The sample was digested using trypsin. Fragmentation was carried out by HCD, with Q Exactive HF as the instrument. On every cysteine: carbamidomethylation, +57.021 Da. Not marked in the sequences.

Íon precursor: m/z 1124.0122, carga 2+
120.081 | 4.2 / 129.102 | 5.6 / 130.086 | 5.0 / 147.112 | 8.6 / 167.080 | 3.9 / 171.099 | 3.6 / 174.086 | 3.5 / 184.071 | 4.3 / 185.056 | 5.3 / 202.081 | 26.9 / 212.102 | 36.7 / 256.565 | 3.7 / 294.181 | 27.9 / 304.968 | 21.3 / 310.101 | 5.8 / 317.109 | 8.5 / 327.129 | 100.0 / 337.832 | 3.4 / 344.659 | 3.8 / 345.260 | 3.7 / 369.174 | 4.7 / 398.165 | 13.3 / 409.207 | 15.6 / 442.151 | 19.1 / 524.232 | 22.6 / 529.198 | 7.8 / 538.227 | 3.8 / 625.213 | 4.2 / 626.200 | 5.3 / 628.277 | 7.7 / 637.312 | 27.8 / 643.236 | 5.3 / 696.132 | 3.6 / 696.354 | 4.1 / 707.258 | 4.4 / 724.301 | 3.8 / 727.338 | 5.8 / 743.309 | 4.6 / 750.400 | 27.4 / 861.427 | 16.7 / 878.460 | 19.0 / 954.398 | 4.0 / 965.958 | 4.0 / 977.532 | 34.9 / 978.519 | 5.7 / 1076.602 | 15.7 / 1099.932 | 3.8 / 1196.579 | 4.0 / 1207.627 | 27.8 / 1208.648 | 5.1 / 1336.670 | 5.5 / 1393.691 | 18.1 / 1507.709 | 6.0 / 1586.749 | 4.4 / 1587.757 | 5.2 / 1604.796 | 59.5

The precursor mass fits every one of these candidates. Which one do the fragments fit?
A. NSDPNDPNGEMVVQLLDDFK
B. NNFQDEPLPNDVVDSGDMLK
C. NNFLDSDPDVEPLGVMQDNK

A

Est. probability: 0.99
Peaks accounted for: y1+ at 147.112, y2+ at 294.181, y3+ at 409.207, y4+ at 524.232, y5+ at 637.312, y6+ at 750.400, y7+ at 878.460, y8+ at 977.532, y9+ at 1076.602, y10+ at 1207.627, y11+ at 1336.670, y12+ at 1393.691, y14+ at 1604.796, y17++ at 965.958, b2+ at 202.081, b3+ at 317.109, b6+ at 643.236, y1-H2O+ at 129.102, y1-NH3+ at 130.086, y7-NH3+ at 861.427, y14-NH3+ at 1587.757, b2-H2O+ at 184.071, b2-NH3+ at 185.056, b6-H2O+ at 625.213, b6-NH3+ at 626.200, a2+ at 174.086, PN internal at 212.102, DPN internal at 327.129, PNGE internal at 398.165, PNDPN internal at 538.227, PNGEMV internal at 628.277, Imm-F at 120.081